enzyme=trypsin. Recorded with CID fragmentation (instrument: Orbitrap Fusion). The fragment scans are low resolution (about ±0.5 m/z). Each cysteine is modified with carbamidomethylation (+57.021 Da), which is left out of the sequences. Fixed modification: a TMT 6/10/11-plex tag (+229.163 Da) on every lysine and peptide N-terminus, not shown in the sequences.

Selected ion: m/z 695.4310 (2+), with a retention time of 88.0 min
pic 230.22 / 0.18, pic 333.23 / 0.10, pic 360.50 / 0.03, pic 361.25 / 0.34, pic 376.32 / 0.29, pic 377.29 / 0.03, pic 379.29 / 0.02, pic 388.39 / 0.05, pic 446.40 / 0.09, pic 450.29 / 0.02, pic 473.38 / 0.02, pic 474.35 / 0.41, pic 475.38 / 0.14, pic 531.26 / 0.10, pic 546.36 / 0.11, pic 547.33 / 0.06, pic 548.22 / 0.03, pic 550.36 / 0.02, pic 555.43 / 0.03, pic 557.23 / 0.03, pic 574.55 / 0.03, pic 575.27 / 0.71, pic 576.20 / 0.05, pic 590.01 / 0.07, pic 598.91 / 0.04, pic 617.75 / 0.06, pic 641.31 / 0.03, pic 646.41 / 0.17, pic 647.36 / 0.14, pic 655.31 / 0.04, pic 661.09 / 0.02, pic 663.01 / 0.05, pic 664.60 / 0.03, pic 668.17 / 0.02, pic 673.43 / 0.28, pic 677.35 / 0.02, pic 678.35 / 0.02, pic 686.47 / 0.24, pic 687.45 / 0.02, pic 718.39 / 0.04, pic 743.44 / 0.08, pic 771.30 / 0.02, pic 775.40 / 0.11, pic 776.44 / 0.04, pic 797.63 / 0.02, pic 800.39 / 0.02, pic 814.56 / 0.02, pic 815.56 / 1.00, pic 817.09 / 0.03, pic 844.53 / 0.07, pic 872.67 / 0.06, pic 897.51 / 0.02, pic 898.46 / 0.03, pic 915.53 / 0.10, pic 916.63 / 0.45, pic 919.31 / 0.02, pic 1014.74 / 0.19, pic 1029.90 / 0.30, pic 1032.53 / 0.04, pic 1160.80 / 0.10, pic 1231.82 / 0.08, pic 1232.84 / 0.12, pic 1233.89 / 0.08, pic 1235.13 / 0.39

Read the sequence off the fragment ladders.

The precursor m/z of 695.4310 at charge 2+ translates to a neutral mass of 1388.847 Da.

With water plus a proton (19.018) as the starting point, the y ladder from the C-terminus reads:
y1 376.32: +357.30 = K(+229.16)
y2 475.38: +99.06 = V
y3 546.36: +70.98 = A
y5 718.39: +172.03 = possibly A + T, or D + G
y6 815.56: +97.17 = P
y7 916.63: +101.07 = T
y8 1029.90: +113.27 = L/I
From the end of the y ladder to the whole peptide (MH+): 359.95 = M with the terminal +229.16

b ladder, read from the N-terminal end, beginning with a proton (1.007):
b1 361.25: +360.24 = M with the terminal +229.16
b2 474.35: +113.10 = L/I
b3 575.27: +100.92 = T
b5 743.44: +168.17 = possibly A + P
b6 844.53: +101.09 = T
b7 915.53: +71.00 = A
b8 1014.74: +99.21 = V
Whole peptide (MH+, less water) minus the last b ion: 357.10 = K(+229.16)

The complement of y 718.39 lies 70.97 from b 743.44: A

matched_peptide = MITPATAVK; calculated_mass = 1388.847 Da. Note that the steps do not separate L from I.

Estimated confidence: 99%
Marked peaks: 376.32 (y1); 475.38 (y2); 546.36 (y3); 718.39 (y5); 815.56 (y6); 916.63 (y7); 1029.90 (y8); 361.25 (b1); 474.35 (b2); 575.27 (b3); 743.44 (b5); 844.53 (b6); 915.53 (b7); 1014.74 (b8); 797.63 (y6-H2O); 557.23 (b3-H2O); 897.51 (b7-H2O); 333.23 (a1); 446.40 (a2); 686.47 (prec-H2O(2+)); 377.29 (y1 isotope); 576.20 (b3 isotope)